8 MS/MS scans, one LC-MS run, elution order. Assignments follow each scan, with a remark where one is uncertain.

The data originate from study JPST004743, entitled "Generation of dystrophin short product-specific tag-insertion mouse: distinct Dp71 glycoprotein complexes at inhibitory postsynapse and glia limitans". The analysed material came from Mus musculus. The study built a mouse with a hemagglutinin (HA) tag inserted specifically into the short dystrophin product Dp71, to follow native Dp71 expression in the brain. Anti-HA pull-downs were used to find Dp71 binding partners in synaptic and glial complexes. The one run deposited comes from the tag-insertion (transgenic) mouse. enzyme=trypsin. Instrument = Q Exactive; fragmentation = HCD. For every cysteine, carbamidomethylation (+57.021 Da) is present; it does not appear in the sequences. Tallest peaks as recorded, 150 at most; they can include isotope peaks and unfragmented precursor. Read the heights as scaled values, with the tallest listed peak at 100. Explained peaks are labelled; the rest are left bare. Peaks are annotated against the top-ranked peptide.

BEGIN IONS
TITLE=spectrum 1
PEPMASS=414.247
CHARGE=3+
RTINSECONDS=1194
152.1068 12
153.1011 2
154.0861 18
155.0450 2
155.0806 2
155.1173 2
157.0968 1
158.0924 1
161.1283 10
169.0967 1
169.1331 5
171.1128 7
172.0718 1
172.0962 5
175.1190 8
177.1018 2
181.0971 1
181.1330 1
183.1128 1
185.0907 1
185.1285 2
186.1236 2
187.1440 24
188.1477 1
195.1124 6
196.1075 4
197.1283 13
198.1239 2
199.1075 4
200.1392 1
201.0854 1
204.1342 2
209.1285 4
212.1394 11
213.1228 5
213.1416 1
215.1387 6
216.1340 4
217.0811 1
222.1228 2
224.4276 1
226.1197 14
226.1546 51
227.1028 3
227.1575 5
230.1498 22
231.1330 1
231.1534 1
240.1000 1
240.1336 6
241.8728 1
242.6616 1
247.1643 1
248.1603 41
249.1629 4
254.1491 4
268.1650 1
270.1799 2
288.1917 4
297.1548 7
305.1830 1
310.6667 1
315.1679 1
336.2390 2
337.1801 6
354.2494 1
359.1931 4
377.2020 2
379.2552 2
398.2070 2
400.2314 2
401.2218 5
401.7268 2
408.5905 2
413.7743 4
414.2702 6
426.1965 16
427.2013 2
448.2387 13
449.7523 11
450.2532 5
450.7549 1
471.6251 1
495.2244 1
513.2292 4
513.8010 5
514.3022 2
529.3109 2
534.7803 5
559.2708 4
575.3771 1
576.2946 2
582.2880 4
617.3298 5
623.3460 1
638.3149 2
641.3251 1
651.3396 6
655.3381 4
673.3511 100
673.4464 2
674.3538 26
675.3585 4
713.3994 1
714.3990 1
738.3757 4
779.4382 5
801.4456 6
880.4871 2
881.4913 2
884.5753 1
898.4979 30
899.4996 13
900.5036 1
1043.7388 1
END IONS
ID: no peptide assigned

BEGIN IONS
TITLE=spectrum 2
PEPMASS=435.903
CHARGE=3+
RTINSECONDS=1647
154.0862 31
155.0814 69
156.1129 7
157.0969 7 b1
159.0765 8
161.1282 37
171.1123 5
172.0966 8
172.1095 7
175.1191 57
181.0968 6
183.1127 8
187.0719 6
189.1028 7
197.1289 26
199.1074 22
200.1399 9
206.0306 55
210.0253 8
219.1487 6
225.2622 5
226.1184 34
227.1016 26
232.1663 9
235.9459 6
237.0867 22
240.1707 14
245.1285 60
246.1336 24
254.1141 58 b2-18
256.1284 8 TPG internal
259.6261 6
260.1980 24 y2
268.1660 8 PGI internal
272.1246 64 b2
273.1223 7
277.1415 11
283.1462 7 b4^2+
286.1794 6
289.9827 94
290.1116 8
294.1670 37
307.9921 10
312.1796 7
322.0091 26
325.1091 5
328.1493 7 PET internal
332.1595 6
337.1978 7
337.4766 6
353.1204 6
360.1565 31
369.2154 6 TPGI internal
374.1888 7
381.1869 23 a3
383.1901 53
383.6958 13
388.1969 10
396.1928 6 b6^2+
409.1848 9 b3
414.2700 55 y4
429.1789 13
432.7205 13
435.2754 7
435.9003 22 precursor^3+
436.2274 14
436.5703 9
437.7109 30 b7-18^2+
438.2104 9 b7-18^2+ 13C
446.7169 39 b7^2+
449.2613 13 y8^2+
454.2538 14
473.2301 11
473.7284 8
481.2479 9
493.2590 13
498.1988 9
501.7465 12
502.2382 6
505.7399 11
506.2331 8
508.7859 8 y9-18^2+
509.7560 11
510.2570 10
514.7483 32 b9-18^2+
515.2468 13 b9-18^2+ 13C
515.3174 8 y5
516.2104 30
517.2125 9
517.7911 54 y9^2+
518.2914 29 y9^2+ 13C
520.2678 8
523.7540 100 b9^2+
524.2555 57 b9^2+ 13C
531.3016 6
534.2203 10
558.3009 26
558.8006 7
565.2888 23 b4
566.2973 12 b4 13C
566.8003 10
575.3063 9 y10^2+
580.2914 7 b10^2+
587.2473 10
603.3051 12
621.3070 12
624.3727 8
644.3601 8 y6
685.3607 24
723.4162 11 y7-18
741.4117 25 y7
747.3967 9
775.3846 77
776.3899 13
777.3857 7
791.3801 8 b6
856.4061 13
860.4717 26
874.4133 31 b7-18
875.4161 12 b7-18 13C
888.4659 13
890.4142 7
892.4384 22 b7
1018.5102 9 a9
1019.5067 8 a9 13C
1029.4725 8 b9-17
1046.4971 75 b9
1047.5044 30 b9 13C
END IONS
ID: (+27.99)-KDHRPETPGIK [0.90]
Theoretical neutral mass: 1304.6837 Da; Source protein: PH and SEC7 domain-containing protein 3 (Psd3, Q2PFD7); Species: Mus musculus; Order not fixed by the main ion series: P8-G9

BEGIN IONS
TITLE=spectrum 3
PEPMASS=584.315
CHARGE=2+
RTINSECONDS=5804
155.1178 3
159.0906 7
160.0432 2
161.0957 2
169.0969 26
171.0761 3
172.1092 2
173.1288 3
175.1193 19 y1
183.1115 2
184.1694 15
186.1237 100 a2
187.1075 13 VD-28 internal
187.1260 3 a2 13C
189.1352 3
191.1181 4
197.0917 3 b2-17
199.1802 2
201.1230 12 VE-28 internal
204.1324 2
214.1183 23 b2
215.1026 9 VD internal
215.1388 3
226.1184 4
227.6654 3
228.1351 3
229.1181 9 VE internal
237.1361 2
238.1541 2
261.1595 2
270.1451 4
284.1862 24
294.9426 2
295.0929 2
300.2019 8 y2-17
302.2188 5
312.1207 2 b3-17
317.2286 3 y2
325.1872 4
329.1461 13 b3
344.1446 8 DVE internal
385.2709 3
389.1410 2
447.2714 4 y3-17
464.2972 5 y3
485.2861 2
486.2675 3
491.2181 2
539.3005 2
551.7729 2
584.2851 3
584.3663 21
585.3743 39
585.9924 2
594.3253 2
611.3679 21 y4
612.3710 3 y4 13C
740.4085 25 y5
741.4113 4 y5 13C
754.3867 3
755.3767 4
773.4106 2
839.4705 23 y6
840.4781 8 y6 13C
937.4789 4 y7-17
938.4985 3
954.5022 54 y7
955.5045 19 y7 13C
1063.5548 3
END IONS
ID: NVDVEFFK(+14.02)R [0.50]; or NVDVEFFKR(+14.02) [0.35]
Source protein: Microtubule-associated protein 1B (Map1b, P14873); Species: Mus musculus

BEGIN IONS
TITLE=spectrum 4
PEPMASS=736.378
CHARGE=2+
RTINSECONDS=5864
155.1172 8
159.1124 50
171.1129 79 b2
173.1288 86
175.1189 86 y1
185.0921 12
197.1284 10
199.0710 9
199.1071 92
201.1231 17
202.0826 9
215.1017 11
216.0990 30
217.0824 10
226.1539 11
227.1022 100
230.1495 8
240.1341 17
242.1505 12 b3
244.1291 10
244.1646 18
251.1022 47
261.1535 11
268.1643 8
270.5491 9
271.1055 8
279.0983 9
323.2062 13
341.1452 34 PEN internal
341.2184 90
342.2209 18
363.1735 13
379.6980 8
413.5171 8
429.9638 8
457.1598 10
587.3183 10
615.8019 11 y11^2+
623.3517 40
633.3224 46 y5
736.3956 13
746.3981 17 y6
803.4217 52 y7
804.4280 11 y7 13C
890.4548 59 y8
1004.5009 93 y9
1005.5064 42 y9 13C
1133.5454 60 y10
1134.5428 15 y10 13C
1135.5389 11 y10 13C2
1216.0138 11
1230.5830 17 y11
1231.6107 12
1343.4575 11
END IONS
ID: LGAPENSGIS(+27.99)TLER [0.70]; or LGAPENSGIST(+27.99)LER [0.15]
Source protein: FERM, ARHGEF and pleckstrin domain-containing protein 1 (Farp1, F8VPU2); Species: Mus musculus

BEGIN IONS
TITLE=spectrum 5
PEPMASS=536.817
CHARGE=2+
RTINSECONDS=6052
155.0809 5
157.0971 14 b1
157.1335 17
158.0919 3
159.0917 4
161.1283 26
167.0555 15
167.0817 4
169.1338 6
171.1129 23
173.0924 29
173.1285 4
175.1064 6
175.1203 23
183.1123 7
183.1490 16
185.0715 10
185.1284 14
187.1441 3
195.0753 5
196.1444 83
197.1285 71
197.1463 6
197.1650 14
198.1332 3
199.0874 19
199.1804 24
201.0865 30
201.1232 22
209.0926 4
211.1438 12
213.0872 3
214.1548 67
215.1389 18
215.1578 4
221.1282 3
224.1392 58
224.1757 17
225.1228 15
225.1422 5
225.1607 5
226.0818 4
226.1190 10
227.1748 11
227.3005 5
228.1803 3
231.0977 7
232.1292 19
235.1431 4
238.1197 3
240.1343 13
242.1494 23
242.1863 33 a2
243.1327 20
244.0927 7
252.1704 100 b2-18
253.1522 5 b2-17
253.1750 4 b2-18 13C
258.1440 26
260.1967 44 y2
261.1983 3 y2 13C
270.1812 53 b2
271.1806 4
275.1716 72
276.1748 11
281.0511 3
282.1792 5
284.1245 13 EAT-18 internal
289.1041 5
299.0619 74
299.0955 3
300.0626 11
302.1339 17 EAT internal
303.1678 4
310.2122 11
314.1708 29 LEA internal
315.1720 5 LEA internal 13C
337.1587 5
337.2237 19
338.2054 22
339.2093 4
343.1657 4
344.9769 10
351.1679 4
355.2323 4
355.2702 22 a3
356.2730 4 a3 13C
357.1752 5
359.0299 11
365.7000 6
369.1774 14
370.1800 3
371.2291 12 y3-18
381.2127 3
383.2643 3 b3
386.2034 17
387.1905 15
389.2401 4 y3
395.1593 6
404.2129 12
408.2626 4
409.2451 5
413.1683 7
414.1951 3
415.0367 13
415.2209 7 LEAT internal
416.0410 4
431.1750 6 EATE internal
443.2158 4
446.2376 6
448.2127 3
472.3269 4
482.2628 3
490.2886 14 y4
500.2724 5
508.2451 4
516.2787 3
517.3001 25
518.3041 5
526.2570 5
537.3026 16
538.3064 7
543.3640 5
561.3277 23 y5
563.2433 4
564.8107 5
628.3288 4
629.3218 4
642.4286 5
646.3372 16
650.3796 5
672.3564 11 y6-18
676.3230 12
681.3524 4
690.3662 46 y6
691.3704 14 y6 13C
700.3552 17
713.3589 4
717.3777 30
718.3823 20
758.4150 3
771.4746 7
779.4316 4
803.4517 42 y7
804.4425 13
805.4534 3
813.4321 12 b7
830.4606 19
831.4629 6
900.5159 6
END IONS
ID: (+27.99)-KLLEATELK [0.80]; or K(+27.99)LLEATELK [0.10]
Source protein: Spectrin alpha chain, non-erythrocytic 1 (Sptan1, P16546); Species: Mus musculus

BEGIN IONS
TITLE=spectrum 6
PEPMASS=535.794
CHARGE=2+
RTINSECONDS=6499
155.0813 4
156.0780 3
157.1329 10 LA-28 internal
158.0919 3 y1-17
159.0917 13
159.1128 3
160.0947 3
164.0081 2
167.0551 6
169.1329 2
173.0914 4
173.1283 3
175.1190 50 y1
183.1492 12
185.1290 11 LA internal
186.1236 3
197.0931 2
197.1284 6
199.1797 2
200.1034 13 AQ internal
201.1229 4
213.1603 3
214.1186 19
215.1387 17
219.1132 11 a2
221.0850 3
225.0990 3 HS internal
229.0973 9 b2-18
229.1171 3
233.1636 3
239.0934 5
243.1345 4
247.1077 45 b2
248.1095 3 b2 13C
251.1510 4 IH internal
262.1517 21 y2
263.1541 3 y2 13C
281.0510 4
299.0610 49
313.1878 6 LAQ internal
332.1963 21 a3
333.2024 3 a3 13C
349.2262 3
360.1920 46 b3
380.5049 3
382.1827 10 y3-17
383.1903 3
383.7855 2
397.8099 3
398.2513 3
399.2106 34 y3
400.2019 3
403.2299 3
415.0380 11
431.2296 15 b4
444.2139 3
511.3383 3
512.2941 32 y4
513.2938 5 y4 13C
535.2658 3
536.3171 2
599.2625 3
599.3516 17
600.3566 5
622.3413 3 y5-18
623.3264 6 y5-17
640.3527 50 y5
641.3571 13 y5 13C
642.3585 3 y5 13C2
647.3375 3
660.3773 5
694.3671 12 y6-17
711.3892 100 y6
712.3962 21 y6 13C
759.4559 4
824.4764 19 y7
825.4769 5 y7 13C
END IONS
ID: (+27.99)-AFLAQIHSR [0.90]
Theoretical neutral mass: 1069.5669 Da; Source protein: Dystrobrevin alpha (Dtna, Q9D2N4); Species: Mus musculus; Order not fixed by the main ion series: A1-F2

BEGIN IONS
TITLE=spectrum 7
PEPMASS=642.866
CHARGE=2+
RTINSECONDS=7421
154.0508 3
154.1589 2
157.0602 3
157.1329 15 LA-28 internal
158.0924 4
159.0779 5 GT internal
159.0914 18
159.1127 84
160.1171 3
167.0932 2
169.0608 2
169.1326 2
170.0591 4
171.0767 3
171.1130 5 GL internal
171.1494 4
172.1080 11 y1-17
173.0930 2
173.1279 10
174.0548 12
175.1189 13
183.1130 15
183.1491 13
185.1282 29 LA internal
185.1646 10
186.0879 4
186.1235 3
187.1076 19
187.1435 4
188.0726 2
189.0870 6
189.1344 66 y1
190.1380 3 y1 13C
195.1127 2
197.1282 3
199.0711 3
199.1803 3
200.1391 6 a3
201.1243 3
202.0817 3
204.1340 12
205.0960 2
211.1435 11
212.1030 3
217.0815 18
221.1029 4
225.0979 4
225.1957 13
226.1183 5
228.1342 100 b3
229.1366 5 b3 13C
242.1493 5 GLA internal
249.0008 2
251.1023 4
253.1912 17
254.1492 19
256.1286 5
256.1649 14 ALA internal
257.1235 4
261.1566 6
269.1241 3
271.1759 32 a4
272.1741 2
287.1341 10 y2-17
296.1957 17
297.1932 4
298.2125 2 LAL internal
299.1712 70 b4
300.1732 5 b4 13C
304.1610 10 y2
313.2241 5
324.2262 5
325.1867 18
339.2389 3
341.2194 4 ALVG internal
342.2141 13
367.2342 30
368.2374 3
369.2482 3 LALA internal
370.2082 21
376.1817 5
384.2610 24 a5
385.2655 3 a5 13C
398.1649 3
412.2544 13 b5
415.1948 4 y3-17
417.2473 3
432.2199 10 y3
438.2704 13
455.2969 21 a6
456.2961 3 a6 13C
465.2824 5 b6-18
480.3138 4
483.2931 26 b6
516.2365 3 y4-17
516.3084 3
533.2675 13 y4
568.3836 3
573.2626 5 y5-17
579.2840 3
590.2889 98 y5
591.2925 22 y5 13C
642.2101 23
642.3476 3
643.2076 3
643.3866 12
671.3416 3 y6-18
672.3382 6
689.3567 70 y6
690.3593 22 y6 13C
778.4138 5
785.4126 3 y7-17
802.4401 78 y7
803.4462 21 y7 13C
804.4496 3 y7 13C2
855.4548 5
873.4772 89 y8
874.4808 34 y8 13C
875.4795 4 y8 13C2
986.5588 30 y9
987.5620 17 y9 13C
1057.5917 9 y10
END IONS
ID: GGLALALVGTQDR(+14.02) [0.50]; or GGLALALVGTQD(+14.02)R [0.40]
Source protein: Arf-GAP with GTPase, ANK repeat and PH domain-containing protein 2 (Agap2, Q3UHD9); Species: Mus musculus

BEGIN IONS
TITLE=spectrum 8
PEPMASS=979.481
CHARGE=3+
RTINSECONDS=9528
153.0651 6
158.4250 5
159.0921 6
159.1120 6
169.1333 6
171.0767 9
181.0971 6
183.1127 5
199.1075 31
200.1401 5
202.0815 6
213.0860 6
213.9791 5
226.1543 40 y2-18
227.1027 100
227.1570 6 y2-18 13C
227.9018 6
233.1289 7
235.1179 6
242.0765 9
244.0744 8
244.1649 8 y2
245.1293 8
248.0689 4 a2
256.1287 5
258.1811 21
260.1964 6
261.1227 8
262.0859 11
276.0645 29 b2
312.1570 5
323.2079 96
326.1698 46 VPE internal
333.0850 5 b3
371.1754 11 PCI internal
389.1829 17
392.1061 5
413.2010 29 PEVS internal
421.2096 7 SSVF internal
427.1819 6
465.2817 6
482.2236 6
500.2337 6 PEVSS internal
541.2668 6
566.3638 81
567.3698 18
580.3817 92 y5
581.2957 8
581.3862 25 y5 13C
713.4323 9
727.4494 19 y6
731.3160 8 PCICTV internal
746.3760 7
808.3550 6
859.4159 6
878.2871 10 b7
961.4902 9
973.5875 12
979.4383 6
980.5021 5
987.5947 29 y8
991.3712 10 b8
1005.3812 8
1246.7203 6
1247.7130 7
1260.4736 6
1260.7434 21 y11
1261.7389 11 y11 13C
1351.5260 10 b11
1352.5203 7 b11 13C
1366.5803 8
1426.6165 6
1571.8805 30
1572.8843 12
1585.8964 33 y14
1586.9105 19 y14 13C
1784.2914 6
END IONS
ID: DCGCKPCICTVPEVSSVFIFPPK(+14.02)PK [0.25]; or DCGCKPCICTVPE(+14.02)VSSVFIFPPKPK [0.10]